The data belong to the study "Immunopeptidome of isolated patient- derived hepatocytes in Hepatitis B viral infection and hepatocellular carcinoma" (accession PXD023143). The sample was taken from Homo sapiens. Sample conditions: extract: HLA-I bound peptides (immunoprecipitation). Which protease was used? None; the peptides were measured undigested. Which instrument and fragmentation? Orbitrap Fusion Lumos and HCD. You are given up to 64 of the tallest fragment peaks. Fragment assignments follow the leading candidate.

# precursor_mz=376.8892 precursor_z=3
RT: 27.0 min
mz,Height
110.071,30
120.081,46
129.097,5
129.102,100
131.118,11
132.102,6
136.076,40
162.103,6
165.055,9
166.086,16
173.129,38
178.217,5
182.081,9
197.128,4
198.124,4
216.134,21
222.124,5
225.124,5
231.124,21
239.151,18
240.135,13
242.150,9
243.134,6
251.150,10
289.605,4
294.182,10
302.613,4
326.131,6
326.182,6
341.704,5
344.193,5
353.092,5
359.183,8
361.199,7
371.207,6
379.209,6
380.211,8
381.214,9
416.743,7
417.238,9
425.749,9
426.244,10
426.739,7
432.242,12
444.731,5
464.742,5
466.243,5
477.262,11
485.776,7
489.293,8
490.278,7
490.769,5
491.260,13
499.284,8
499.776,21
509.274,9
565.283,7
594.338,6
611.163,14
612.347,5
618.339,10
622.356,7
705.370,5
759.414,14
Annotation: 110.071 (imm H) | 120.081 (imm F) | 166.086 (y1) | 225.124 (b2-NH3) | 242.150 (b2) | 294.182 (y2) | 326.182 (int QSK-H2O) | 344.193 (int QSK) | 379.209 (int HLQ) | 380.211 (y6++) | 381.214 (y3) | 466.243 (int HLQS) | 489.293 (b4-H2O) | 490.278 (b4-NH3) | 491.260 (y4-H2O) | 499.284 (y8-H2O++) | 499.776 (y8-NH3++) | 509.274 (y4) | 622.356 (y5) | 759.414 (y6)
Assignment: IQKHLQSKF (99%)
Molecular formula: C52H85N15O13 | Calculated mass: 1127.6451 Da | Precursor mass error: +0.6 ppm | Cleavages seen: 7 of 8 | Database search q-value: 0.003 | Taxon: Homo sapiens | Order taken from the database: I1-Q2